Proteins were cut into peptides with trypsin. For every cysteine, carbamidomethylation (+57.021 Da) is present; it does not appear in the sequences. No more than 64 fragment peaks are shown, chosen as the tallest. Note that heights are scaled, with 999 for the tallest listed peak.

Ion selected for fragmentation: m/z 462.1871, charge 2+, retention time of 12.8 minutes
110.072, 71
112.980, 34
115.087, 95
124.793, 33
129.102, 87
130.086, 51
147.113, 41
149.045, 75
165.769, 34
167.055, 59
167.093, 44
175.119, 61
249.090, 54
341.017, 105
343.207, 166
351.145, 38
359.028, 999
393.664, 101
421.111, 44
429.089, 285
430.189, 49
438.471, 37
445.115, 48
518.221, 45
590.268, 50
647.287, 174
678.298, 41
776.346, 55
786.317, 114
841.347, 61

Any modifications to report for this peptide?
Reportable modification: yes; oxidation on M1.

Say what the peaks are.
175.119: y1, 249.090: a2, 343.207: y3, 430.189: prec-CH4SO^2, 590.268: y5, 647.287: y6, 776.346: y7

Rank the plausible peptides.
M(+15.99)EGSCPAR
Confidence in the match: 0.99
Next best: -